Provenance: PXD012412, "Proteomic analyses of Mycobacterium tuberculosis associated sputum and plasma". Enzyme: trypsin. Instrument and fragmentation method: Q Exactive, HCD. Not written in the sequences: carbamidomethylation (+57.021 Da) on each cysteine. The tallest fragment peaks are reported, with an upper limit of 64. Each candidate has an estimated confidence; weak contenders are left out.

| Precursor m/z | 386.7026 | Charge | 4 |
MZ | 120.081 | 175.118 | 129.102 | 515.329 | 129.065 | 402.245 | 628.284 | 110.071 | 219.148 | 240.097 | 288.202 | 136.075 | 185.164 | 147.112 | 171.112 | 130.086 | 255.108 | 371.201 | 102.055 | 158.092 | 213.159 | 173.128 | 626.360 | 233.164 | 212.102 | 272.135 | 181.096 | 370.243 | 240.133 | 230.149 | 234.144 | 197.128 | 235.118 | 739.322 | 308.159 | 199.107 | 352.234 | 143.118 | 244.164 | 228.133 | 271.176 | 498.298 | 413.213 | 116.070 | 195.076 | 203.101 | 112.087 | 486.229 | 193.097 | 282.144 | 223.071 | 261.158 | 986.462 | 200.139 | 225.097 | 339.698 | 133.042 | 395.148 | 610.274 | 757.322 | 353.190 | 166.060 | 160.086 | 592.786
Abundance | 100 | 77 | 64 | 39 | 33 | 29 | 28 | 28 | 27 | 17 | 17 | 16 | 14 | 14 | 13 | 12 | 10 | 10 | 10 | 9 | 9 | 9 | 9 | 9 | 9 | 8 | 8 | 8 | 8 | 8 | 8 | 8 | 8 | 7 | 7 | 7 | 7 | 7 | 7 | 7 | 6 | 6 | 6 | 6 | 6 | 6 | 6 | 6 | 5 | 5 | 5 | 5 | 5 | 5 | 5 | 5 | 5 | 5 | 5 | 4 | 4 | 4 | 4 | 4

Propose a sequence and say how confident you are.
IFVPTTKEPCHSK
Chance of being right: 0.99
Lower-ranked matches: none close

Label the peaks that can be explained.
120.081 → F immonium
129.102 → y1-H2O
628.284 → y5
110.071 → H immonium
147.112 → y1
130.086 → y1-NH3
371.201 → y3
102.055 → E immonium
233.164 → a2
234.144 → y2
739.322 → y6-H2O
261.158 → b2
986.462 → y8
133.042 → C(cam) immonium
395.148 → PCH internal
610.274 → y5-H2O
757.322 → y6
353.190 → y3-H2O
592.786 → y10++